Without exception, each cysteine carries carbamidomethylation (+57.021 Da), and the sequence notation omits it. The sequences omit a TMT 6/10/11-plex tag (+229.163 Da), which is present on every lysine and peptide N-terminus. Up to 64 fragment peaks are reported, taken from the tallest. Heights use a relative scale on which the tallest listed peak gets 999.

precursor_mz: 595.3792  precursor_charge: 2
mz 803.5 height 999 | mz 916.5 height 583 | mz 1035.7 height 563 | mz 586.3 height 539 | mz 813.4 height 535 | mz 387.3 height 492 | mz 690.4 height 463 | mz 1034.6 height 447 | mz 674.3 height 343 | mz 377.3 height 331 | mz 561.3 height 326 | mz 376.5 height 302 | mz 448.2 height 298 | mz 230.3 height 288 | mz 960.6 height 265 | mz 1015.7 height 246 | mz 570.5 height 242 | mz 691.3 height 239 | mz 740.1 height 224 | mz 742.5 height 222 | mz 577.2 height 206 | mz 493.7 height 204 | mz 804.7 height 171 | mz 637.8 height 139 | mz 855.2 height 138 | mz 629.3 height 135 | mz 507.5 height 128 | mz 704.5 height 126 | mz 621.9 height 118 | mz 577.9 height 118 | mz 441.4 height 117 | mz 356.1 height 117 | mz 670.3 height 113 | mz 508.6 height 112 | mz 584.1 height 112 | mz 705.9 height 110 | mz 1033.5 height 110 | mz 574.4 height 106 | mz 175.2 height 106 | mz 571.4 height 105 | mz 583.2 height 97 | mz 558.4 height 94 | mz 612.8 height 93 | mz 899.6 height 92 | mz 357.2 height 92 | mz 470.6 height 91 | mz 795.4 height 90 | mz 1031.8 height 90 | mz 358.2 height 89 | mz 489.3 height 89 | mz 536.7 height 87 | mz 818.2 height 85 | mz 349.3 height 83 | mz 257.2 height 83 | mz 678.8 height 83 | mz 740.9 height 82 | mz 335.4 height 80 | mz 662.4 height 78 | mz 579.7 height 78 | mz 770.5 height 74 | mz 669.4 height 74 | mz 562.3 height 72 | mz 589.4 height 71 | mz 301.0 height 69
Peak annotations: {"803.5": "b5+", "916.5": "b6+", "586.3": "p-H2O++", "813.4": "y7+", "387.3": "y3+", "674.3": "b4+", "377.3": "b1+", "561.3": "b3+", "448.2": "b2+", "1015.7": "b7+", "742.5": "y6+", "629.3": "y5+", "175.2": "y1+", "257.2": "y2-NH3+", "562.3": "b3+ 13C"}
Suggested sequence: FAIIELVR
Assignment confidence: 99%
Modifications: only the fixed ones | Elemental formula: C54[13C]4H97N12[15N]O13 | Error: +0.4 ppm | Backbone bonds with an ion: 7 of 7 | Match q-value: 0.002 | Protein match: Eukaryotic translation initiation factor 3 subunit L (PAPYR_6321, A0ABQ8UFM6) | Organism: Paratrimastix pyriformis | Precursor neutral mass: 1188.744 Da | Cleavage: one end was not made by the enzyme

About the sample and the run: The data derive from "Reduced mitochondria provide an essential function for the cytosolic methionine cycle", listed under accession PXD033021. Species of origin: Paratrimastix pyriformis. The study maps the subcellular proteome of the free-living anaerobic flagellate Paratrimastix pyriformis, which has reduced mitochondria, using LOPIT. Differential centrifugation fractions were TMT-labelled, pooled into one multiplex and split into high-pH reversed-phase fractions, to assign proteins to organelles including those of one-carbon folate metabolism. Sample conditions: material: cells; tmt channels: differential centrifugation subcellular fractions (LOPIT). Peptides were produced with trypsin as the protease. Acquisition details: instrument Orbitrap Fusion, fragmentation CID. Fragment tolerance: 0.5 m/z.